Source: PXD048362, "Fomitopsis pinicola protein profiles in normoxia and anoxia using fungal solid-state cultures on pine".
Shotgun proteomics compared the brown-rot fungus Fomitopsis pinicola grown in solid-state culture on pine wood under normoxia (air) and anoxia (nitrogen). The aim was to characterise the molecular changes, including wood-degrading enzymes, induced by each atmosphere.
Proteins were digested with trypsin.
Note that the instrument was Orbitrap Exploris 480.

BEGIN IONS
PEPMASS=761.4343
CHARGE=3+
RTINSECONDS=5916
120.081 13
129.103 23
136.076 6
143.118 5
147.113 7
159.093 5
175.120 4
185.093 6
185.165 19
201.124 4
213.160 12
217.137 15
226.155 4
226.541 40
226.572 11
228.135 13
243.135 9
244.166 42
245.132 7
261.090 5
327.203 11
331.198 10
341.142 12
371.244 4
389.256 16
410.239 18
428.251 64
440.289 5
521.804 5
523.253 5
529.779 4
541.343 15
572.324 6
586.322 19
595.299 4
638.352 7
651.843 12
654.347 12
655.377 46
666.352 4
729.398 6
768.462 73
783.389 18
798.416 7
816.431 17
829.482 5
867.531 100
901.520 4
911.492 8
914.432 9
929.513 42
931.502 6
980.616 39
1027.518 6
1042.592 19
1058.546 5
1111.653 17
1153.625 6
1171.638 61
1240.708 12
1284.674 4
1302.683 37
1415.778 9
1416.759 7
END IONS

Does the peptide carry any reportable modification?
No modification to report.

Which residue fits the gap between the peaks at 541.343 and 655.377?
Difference 114.034, in line with asparagine (N) (residue mass 114.043).

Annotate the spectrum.
147.113: y1, 244.166: y2, 331.198: y3, 428.251: y4, 541.343: y5, 655.377: y6, 768.462: y7, 867.531: y8, 980.616: y9, 1111.653: y10, 1240.708: y11, 389.256: b3, 729.398: b7, 816.431: b8, 929.513: b9, 1042.592: b10, 521.804: b10²⁺, 1171.638: b11, 586.322: b11²⁺, 1302.683: b12, 651.843: b12²⁺, 1415.778: b13, 129.103: y1-H2O, 226.155: y2-H2O, 410.239: y4-H2O, 638.352: y6-NH3, 371.244: b3-H2O, 798.416: b8-H2O, 911.492: b9-H2O, 1153.625: b11-H2O, 1284.674: b12-H2O, 901.520: a9, 185.093: int(PS), 185.165: int(IV-CO), 201.124: int(SL), 213.160: int(IV), 217.137: int(MI-CO), 228.135: int(IN), 243.135: int(LE), 245.132: int(MI), 261.090: int(EM), 327.203: int(VIN), 440.289: int(IVIN), 120.081: F immonium

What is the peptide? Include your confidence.
KFLPAGDSLLEMIVINLPSPK
Confidence: 0.99